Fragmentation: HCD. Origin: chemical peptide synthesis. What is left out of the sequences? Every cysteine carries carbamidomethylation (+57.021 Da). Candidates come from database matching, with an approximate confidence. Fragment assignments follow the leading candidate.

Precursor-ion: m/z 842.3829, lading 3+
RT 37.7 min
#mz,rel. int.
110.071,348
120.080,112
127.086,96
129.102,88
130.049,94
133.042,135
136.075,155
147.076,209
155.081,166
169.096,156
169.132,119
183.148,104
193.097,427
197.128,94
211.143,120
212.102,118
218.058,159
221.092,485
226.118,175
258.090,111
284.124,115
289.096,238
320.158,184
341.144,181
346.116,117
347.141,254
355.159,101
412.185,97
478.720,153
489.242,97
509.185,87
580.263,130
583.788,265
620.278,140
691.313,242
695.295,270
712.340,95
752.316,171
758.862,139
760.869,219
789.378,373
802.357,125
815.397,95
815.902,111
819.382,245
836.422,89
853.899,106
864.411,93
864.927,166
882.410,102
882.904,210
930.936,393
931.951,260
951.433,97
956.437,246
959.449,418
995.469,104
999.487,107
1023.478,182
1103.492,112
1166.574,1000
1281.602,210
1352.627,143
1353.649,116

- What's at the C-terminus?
  Residue: aspartate (D).

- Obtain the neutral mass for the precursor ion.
  Applying (m/z − 1.00728) × 3 yields 2524.127 Da.

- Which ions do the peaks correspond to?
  {"489.24": "y(5)", "620.28": "y(6)", "691.31": "y(7)", "819.38": "y(8)", "956.44": "y(9)", "478.72": "y(9)++", "1166.57": "y(11)", "583.79": "y(11)++", "1281.60": "y(12)", "1352.63": "y(13)", "712.34": "y(14)++", "760.87": "y(15)++", "789.38": "y(16)++", "882.41": "y(18)++", "930.94": "y(19)++", "959.45": "y(20)++", "1023.48": "y(22)++", "1103.49": "y(23)++", "221.09": "b(2)", "320.16": "b(3)", "802.36": "y(8)-NH3", "193.10": "a(2)", "127.09": "int(GP-CO)", "155.08": "int(GP)", "169.10": "int(PA)", "183.15": "int(PL-CO)", "211.14": "int(PL)", "212.10": "int(GPG)", "218.06": "int(CG)", "226.12": "int(AGP)", "284.12": "int(PGE)", "289.10": "int(CGA)", "341.14": "int(GPGE)", "346.12": "int(CGAG)", "355.16": "int(EGPA)", "110.07": "imm(H)", "133.04": "imm(C(cam))", "136.08": "imm(Y)"}

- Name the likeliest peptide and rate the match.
  1. GYVCGAGPGEGPAADPLHQAMRAAGD - 99%

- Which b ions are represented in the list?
  b2 and b3.